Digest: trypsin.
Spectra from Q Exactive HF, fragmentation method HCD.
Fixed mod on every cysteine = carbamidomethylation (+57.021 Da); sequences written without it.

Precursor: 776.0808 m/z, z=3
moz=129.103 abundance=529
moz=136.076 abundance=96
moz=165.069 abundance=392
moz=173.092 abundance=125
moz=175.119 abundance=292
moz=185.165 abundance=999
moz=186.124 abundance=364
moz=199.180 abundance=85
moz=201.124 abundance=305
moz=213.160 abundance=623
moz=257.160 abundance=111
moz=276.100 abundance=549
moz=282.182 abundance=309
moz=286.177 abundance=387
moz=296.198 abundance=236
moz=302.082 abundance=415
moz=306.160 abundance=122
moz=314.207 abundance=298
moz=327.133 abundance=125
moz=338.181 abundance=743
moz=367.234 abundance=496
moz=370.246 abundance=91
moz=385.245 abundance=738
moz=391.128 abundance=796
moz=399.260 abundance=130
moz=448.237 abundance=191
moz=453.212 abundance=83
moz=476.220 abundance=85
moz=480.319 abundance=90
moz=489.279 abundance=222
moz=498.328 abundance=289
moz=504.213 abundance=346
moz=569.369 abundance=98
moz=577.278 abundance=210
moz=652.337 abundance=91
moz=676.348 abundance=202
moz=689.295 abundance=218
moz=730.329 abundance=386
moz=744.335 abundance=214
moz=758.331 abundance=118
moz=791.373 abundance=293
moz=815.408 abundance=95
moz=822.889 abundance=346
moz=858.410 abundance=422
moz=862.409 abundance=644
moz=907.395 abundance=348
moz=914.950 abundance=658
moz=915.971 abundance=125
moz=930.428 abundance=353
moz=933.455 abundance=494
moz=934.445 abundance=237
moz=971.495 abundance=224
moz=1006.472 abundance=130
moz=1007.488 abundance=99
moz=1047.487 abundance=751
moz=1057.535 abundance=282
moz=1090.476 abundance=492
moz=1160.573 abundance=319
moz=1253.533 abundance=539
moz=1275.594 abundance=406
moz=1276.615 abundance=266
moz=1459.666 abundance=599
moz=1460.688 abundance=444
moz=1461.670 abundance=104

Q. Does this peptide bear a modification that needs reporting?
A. No, none.

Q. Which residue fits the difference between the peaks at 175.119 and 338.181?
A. Gap: 163.062 | Match: tyrosine (Y) | Residue mass: 163.063

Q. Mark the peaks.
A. 175.119 [y1 +R], 338.181 [y2 +Y], 453.212 [y3 +D], 744.335 [y5 +YQ], 907.395 [y6 +Y], 1006.472 [y7 +V], 1459.666 [y11], 730.329 [y11²⁺], 822.889 [y13²⁺ +GK], 858.410 [y14²⁺ +A], 914.950 [y15²⁺ +I], 971.495 [y16²⁺ +I], 1057.535 [y18²⁺ +TA], 213.160 [b2 +VI], 314.207 [b3 +T], 385.245 [b4 +A], 498.328 [b5 +I], 296.198 [b3-H2O], 367.234 [b4-H2O], 480.319 [b5-H2O], 185.165 [a2], 173.092 [internal TA], 186.124 [internal GK], 257.160 [internal AGK], 286.177 [internal ITA], 327.133 [internal YY], 370.246 [internal IAGK], 399.260 [internal ITAI], 136.076 [Y immonium]

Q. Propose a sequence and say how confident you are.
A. VITAIIAGKPQNNVYYQDYR
Certainty: 0.99
Likely co-fragmented peptide: M[Oxidation]QDLNAADVEAAMR (2+), giving 276.100 [b2], 306.160 [y2], 391.128 [b3], 448.237 [y4], 504.213 [b4], 577.278 [y5], 676.348 [y6], 689.295 [b6], 791.373 [y7], 862.409 [y8], 1047.487 [y10], 1160.573 [y11], 1275.594 [y12]